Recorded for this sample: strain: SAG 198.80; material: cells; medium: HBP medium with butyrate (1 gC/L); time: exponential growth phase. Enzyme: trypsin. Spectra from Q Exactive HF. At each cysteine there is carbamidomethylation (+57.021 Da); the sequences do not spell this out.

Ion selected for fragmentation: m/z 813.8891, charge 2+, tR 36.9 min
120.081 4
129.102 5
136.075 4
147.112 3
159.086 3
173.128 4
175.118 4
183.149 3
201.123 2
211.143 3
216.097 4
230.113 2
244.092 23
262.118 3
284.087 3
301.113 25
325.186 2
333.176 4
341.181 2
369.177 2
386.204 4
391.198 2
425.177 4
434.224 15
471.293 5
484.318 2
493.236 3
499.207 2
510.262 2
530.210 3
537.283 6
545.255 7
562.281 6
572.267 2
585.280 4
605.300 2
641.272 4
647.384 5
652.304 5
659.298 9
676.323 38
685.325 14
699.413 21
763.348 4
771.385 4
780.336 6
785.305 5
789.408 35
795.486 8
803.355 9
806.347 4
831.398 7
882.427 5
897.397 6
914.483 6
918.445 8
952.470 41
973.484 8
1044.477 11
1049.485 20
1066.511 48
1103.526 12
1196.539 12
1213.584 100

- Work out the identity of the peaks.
  1213.584 (y10), 1066.511 (y9), 952.470 (y8), 676.323 (y6), 789.408 (y7), 301.113 (b3), 244.092 (b2), 1049.485 (y9-NH3), 434.224 (y4), 659.298 (y6-NH3), 545.255 (y5-NH3), 562.281 (y5), 129.102 (y1-H2O), 425.177 (internal FNY), 386.204 (y7-H2O++), 333.176 (y3), 120.081 (imm F), 216.097 (a2), 136.075 (imm Y), 284.087 (b3-NH3), 262.118 (internal FN), 147.112 (y1), 230.113 (internal QT), 391.198 (internal NYL)

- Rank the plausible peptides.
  {"NEGIFNYLNQTGEK": "confident, 99%"}